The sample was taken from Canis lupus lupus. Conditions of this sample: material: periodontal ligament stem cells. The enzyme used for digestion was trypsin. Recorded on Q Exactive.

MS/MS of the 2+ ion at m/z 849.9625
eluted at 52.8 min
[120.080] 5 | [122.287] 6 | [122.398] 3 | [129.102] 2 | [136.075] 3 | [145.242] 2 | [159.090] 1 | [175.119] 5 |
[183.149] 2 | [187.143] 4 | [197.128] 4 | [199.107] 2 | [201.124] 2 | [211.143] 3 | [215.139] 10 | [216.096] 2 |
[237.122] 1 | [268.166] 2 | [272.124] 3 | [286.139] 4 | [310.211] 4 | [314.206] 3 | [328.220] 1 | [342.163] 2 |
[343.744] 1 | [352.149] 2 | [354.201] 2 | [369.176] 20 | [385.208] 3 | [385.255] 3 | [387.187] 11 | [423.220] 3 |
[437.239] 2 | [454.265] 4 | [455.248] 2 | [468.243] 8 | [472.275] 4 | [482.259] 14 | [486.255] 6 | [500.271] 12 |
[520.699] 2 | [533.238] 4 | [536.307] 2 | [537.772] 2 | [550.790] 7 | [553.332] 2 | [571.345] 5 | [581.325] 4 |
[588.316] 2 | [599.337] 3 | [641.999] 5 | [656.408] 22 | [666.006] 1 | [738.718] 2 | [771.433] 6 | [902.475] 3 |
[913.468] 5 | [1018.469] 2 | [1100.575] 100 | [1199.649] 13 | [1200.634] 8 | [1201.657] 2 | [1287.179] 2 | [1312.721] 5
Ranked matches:
  GDITLVPTMN[Deamidated]GTLPIR, 99%
Modified residues: deamidation on N10
Formula: C74H127N19O24S
Protein's organism: Canis lupus
Precursor neutral mass: 1697.910 Da
Stretches of unproven order: G1-I3, P7-T8, G11-L13, P14-I15
Fragment matches:
175.119 → y1
183.149 → int LP-CO
187.143 → int IT-CO
197.128 → int VP
199.107 → int PT
211.143 → int LP
215.139 → int IT
286.139 → b3
310.211 → int LVP
314.206 → int TLV
328.220 → int ITL
369.176 → b4-H2O
385.255 → y3
387.187 → b4
472.275 → a5
482.259 → b5-H2O
500.271 → b5
550.790 → y10^2
571.345 → a6
581.325 → b6-H2O
599.337 → b6
656.408 → y6
771.433 → y7
902.475 → y8
1100.575 → y10
1199.649 → y11
1312.721 → y12